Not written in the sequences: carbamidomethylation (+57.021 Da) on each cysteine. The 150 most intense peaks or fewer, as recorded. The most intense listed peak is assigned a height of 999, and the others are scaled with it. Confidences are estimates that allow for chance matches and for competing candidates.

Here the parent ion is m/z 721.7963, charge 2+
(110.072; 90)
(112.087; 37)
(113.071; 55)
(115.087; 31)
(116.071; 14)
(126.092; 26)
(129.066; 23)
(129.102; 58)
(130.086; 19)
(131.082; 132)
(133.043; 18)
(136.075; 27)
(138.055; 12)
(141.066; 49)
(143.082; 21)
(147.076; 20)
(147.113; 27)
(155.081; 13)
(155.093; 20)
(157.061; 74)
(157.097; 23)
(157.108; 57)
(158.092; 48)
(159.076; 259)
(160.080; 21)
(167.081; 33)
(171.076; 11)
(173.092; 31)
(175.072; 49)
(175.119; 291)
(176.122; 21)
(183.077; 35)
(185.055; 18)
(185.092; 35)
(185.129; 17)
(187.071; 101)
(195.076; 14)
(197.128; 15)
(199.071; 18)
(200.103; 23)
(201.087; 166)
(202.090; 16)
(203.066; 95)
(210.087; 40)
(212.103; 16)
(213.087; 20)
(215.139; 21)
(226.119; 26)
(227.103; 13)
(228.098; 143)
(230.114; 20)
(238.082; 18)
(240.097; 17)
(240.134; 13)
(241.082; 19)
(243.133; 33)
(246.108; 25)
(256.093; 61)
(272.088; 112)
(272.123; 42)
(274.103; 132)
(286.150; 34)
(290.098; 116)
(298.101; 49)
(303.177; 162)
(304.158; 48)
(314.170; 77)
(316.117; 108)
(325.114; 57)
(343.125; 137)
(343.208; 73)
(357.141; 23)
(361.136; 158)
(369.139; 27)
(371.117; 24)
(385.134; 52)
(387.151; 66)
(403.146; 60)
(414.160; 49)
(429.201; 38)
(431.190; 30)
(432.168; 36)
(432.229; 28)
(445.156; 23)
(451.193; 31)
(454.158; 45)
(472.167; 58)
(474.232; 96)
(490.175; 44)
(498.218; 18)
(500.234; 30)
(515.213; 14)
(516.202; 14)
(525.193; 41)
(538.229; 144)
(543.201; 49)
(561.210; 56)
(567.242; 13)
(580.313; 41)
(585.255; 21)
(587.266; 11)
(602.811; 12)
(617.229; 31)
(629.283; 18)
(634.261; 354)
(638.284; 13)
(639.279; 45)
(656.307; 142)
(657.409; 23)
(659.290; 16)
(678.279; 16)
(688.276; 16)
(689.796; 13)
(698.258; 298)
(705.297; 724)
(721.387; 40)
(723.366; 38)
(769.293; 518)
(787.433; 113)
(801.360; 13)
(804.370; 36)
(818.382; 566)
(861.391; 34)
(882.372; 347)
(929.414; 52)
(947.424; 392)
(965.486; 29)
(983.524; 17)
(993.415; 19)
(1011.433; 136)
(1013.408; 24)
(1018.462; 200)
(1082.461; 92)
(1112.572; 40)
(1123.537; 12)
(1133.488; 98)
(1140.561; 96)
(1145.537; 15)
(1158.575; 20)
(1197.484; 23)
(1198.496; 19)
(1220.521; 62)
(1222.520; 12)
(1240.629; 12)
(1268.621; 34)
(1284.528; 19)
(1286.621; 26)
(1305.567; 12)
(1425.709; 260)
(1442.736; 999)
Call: ASSDAELACSM(ox)ER 99%
Modifications: oxidation on M11
Mass error: -2.3 ppm
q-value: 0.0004
Stretches of unproven order: A1-S2
Annotated peaks: 112.087 = imm R-NH3; 131.082 = a(2); 133.043 = imm C(cam); 141.066 = b(2)-H2O; 157.108 = y(1)-H2O; 158.092 = y(1)-NH3; 159.076 = b(2); 160.080 = b(2) iso1; 175.119 = y(1); 176.122 = y(1) iso1; 228.098 = b(3)-H2O; 246.108 = b(3); 256.093 = internal-SDA-H2O; 272.088 = internal-SSD-H2O; 274.103 = internal-SDA; 286.150 = y(2)-H2O; 290.098 = internal-SSD; 304.158 = y(2); 314.170 = internal-AEL; 343.125 = b(4)-H2O; 361.136 = b(4); 403.146 = internal-SDAE; 414.160 = b(5)-H2O; 429.201 = internal-DAEL; 432.168 = b(5); 451.193 = y(3); 474.232 = y(4)-CH4SO; 538.229 = y(4); 543.201 = b(6)-H2O; 561.210 = b(6); 634.261 = y(5)-CH4SO; 689.796 = precursor-CH4SO 2+; 698.258 = y(5); 705.297 = y(6)-CH4SO; 769.293 = y(6); 818.382 = y(7)-CH4SO; 882.372 = y(7); 947.424 = y(8)-CH4SO; 993.415 = y(8)-H2O; 1011.433 = y(8); 1018.462 = y(9)-CH4SO; 1082.461 = y(9); 1133.488 = y(10)-CH4SO; 1197.484 = y(10); 1198.496 = y(10) iso1; 1220.521 = y(11)-CH4SO; 1284.528 = y(11)

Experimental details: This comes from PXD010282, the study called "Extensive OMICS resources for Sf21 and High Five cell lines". Organisms in this study: Spodoptera frugiperda and Trichoplusia ni. Enzyme used for proteolysis: trypsin. Charge deconvolution was applied to those fragments whose charge was readable.